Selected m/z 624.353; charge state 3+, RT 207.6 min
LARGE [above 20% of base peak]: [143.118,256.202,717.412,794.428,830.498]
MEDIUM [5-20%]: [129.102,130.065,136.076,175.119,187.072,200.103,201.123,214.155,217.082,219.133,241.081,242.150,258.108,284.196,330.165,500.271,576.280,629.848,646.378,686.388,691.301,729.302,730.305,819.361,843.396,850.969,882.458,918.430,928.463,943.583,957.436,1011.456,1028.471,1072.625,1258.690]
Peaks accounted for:
- y5+, 646.378
- y6+ +A, 717.412
- y7+ +L, 830.498
- y8+ +L, 943.583
- y9+ +E, 1072.625
- y11+ +GE, 1258.690
- y11++, 629.848
- y12++ +L, 686.388
- y14++ +SE, 794.428
- y15++ +L, 850.969
- b2+ +[Carbamidomethyl]-IL, 284.196
- b4+ +SE, 500.271
- b8+, 928.463
- y1-H2O+, 129.102
- a1+, 143.118
- a2+, 256.202
- int GE, 187.072
- int LS, 201.123
- int SE, 217.082
- int LSE, 330.165
Leading candidate: [Carbamidomethyl]-ILSELGEELLAEELKK
Probability: 80%

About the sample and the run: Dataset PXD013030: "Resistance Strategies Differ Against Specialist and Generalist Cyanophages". Experimental condition: organism: Synechococcus; treatment: cyanophage infection. Protein cleavage by trypsin. Instrument: Q Exactive, HCD.